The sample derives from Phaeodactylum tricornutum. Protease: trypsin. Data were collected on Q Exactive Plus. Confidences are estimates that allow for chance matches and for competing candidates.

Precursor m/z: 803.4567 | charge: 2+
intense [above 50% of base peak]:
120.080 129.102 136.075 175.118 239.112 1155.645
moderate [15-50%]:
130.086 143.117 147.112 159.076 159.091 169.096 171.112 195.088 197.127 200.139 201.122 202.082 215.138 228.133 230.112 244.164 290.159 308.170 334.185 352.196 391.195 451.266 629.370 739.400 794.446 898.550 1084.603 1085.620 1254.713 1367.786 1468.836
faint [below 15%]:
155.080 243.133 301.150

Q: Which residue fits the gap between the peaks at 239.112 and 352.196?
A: Between the peaks lies a gap of 113.084, matching leucine or isoleucine (L/I), for which the residue mass is 113.084.

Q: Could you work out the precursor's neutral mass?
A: 1604.899 Da, where the mass equals 2 times (m/z − 1.00728).

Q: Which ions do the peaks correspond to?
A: 175.12 [y1 +R], 629.37 [y6], 898.55 [y9 +GVL], 1084.60 [y11 +GE], 1155.65 [y12 +A], 1254.71 [y13 +V], 1367.79 [y14 +I], 1468.84 [y15 +T], 239.11 [b2 +HT], 352.20 [b3 +I], 451.27 [b4 +V], 334.19 [b3-H2O], 794.45 [prec-H2O++], 228.13 [internal VAG]

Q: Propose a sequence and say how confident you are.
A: HTIVAGEGVLGIINGR, probability 99%

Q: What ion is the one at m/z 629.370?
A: The ion at m/z 629.370 is y6, corresponding to the last 6 residues (GIINGR), charge 1+.

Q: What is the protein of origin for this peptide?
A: HMA domain-containing protein (PHATRDRAFT_bd391, B7S3R6), residues 487 to 502; it is shared, with other genes numbering 1.

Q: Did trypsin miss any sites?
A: Zero missed sites.

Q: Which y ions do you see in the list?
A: y1, y6, y9, y11, y12, y13, y14 and y15.